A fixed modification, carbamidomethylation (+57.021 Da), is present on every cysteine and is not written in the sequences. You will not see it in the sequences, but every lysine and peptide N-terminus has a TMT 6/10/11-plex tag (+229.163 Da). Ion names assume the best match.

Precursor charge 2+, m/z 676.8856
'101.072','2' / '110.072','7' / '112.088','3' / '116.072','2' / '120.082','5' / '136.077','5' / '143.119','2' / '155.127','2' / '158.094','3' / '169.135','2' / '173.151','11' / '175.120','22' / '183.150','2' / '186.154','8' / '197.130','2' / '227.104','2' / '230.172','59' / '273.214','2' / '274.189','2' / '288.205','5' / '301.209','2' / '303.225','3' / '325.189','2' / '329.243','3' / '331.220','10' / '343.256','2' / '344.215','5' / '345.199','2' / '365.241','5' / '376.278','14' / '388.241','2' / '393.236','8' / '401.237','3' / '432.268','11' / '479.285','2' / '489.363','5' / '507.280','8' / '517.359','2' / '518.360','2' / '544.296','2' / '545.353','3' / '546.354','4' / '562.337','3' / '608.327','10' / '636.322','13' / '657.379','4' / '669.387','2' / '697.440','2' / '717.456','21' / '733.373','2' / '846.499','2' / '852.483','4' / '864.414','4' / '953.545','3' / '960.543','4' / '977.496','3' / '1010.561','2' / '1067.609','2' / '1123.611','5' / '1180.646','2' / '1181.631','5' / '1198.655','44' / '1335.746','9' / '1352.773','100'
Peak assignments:
136.077: imm. Y
230.172: intact tag
365.241: a1
376.278: y1
393.236: b1
479.285: a2
489.363: y2
507.280: b2
608.327: a3
636.322: b3
717.456: y4
733.373: b4
846.499: y5
864.414: b5
960.543: y6
977.496: b6
1352.773: precursor
Possible sequences:
- YNEPMLK, 99%
PTMs: only the fixed ones | Chemical formula: C56[13C]8H103N11[15N]2O16S | Monoisotopic mass: 1351.7576 Da | Precursor mass error: -0.7 ppm | From protein: Acetylornithine aminotransferase (argD, Q0K7C1) | Measured neutral mass: 1351.757 Da | Peptide ends: one end was not made by the enzyme

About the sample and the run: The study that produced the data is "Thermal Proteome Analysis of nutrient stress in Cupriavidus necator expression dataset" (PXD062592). The sample material stems from Cupriavidus necator H16. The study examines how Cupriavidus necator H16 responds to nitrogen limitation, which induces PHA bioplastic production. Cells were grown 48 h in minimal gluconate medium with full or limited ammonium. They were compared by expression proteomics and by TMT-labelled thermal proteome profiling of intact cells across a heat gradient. Recorded for this sample: strain: H16; material: cells. The proteins were cleaved with trypsin. Instrument used: Q Exactive. Multiply charged fragments may be listed at their singly charged m/z, since the data were charge-deconvoluted.